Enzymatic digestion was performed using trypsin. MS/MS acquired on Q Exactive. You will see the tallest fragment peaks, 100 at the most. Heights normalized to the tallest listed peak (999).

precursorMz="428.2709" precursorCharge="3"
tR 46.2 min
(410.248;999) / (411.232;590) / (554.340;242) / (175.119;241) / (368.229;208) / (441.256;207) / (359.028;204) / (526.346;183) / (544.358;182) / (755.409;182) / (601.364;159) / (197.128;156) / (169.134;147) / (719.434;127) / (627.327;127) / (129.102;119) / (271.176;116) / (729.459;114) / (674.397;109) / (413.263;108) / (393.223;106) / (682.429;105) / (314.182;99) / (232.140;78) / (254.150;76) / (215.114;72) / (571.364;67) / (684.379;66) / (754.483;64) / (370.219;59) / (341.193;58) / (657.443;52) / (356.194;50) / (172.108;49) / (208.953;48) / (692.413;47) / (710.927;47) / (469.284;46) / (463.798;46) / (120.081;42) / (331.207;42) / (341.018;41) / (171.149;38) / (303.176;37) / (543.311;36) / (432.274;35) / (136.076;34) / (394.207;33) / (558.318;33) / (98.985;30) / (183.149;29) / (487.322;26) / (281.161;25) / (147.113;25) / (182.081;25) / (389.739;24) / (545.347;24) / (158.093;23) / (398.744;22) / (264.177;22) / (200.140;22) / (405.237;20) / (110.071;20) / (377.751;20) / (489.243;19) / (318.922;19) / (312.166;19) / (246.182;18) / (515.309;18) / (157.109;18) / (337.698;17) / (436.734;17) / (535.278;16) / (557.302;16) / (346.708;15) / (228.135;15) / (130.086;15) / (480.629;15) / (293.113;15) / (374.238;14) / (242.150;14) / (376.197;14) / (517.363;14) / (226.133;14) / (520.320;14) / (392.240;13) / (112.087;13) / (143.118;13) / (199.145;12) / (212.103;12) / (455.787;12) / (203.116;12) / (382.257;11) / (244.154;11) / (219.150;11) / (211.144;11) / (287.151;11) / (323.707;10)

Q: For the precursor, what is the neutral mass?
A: In daltons, 1281.791, from (m/z − 1.00728) × 3.

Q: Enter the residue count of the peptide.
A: 11 residues long.

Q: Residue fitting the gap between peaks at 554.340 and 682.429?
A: The match is lysine (K): gap 128.089, residue mass 128.095.

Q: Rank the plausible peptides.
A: RVNALKNLQVK (0.99)

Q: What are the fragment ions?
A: 112.087: imm. R-NH3, 120.081: b(2)-NH3++, 129.102: y(1)-H2O+, 130.086: y(1)-NH3+, 147.113: y(1)+, 246.182: y(2)+, 370.219: b(3)+, 374.238: y(3)+, 389.739: b(7)-H2O++, 398.744: b(7)++, 413.263: y(7)-NH3++, 441.256: b(4)+, 487.322: y(4)+, 526.346: a(5)+, 554.340: b(5)+, 601.364: y(5)+, 682.429: b(6)+, 729.459: y(6)+

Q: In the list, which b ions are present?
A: b3, b4, b5, b6 and b7.

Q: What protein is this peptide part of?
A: Nucleosome assembly protein 1-like 1 (Nap1l1, P28656), residues 77 to 87.